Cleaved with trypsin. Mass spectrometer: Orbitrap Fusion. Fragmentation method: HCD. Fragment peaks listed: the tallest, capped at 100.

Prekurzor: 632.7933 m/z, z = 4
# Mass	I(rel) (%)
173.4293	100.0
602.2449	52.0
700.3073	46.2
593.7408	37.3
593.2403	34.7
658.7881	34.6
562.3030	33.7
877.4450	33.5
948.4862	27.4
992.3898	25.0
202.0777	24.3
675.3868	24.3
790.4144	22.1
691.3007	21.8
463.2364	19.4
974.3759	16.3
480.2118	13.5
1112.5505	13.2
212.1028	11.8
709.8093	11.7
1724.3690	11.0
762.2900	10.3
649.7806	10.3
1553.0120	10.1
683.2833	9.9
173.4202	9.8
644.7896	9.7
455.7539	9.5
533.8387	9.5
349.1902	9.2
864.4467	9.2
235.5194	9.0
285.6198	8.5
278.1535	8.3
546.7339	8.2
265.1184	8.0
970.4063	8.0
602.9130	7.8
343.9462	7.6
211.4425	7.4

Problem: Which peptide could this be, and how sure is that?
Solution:
- EDFGGHHPDPNLTYASDLVNAMK [confident]

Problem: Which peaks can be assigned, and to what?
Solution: y2+ = 278.1535 | y3+ = 349.1902 | y4+ = 463.2364 | y5+ = 562.3030 | y6+ = 675.3868 | y7+ = 790.4144 | y8+ = 877.4450 | y9+ = 948.4862 | b9+ = 992.3898 | b11++ = 602.2449 | b12++ = 658.7881 | b7-H2O+ = 762.2900 | b9-H2O+ = 974.3759 | b11-H2O++ = 593.2403 | b12-H2O++ = 649.7806 | b13-H2O++ = 700.3073 | int PN = 212.1028 | int TY = 265.1184 | b11-H2O++ M+1 = 593.7408

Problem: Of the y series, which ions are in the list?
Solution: y2, y3, y4, y5, y6, y7, y8 and y9.

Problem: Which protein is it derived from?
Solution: Phosphoglucomutase-1 (pgm1, A0A1S3KKP9, Salmo salar), residues 254 to 276; the same sequence is also encoded elsewhere (other genes: 1).